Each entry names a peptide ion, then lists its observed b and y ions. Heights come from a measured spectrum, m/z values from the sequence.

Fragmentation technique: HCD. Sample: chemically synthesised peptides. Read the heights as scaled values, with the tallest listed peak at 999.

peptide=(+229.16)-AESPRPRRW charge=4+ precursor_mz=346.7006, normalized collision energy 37
289.8402 | 40 [y_6^3]
301.2073 | 999 [b_1]
307.6797 | 110 [y_4^2]
318.8509 | 70 [y_7^3]
341.8681 | 20 [b_7^3]
361.1983 | 90 [y_2]
361.8651 | 30 [y_8^3]
385.7216 | 20 [b_5^2]
430.2499 | 649 [b_2]
434.2567 | 30 [y_6^2]
477.7727 | 30 [y_7^2]
517.2819 | 130 [b_3]
542.2939 | 50 [y_8^2]
614.3521 | 30 [y_4]

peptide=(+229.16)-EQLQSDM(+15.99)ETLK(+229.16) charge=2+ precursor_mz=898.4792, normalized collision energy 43
359.2128 | 819 [b_1]
376.2757 | 509 [y_1]
487.2714 | 999 [b_2]
489.3598 | 310 [y_2]
590.4075 | 180 [y_3]
600.3555 | 360 [b_3]
719.4501 | 100 [y_4]
728.4140 | 270 [b_4]
815.4460 | 90 [b_5]
866.4855 | 90 [y_5]
930.4730 | 280 [b_6]

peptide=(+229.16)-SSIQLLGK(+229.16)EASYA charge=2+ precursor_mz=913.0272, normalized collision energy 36
253.1183 | 40 [y_2]
317.2022 | 440 [b_1]
340.1503 | 10 [y_3]
404.2343 | 699 [b_2]
517.3184 | 569 [b_3]
643.4158 | 470 [b_8^2]
645.3769 | 999 [b_4]
707.9371 | 839 [b_9^2]
743.4557 | 629 [b_10^2]
758.4610 | 749 [b_5]
786.9717 | 729 [b_11^2]
868.5034 | 280 [b_12^2]
871.5450 | 509 [b_6]
897.4879 | 140 [y_6]
928.5665 | 180 [b_7]
954.5094 | 649 [y_7]
1067.5934 | 400 [y_8]
1180.6775 | 280 [y_9]
1285.8243 | 20 [b_8]
1308.7361 | 200 [y_10]
1421.8202 | 60 [y_11]
1508.8522 | 50 [y_12]

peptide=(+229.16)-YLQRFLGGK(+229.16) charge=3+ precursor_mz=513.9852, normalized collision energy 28
217.1522 | 20 [y_2^2]
302.2050 | 40 [y_4^2]
376.2757 | 80 [y_1]
393.2336 | 150 [b_1]
395.7423 | 410 [b_4^2]
433.2972 | 160 [y_2]
453.7898 | 40 [y_6^2]
469.2765 | 70 [b_5^2]
490.3187 | 999 [y_3]
506.3176 | 270 [b_2]
517.8190 | 80 [y_7^2]
525.8185 | 60 [b_6^2]
554.3292 | 30 [b_7^2]
574.3611 | 200 [y_8^2]
582.8400 | 20 [b_8^2]
603.4027 | 300 [y_4]
634.3762 | 120 [b_3]
750.4711 | 310 [y_5]
1034.6309 | 20 [y_7]

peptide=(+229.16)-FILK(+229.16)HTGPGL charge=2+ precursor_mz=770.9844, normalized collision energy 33
286.1761 | 310 [y_3]
343.1976 | 110 [y_4]
377.2386 | 430 [b_1]
444.2453 | 140 [y_5]
490.3227 | 390 [b_2]
549.3654 | 859 [b_5^2]
581.3042 | 330 [y_6]
582.8687 | 60 [y_9^2]
599.8893 | 999 [b_6^2]
603.4067 | 270 [b_3]
628.4000 | 949 [b_7^2]
676.9264 | 90 [b_8^2]
705.4371 | 340 [b_9^2]
938.5621 | 200 [y_7]
960.6647 | 260 [b_4]
1051.6461 | 180 [y_8]
1097.7235 | 150 [b_5]
1164.7302 | 150 [y_9]
1198.7712 | 30 [b_6]
1255.7927 | 40 [b_7]

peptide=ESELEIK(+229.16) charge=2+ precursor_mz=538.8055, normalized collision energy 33
217.0819 | 110 [b_2]
346.1245 | 240 [b_3]
366.2469 | 10 [y_4^2]
376.2757 | 939 [y_1]
459.2086 | 50 [b_4]
489.3598 | 999 [y_2]
588.2512 | 30 [b_5]
618.4024 | 779 [y_3]
731.4865 | 280 [y_4]
860.5291 | 50 [y_5]

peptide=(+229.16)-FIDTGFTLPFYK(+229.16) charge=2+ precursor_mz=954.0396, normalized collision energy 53
376.2757 | 220 [y_1]
377.2386 | 999 [b_1]
490.3227 | 180 [b_2]
539.3391 | 100 [y_2]
605.3496 | 539 [b_3]
686.4075 | 30 [y_3]
706.3973 | 110 [b_4]
763.4188 | 180 [b_5]
783.4603 | 30 [y_4]
910.4872 | 30 [b_6]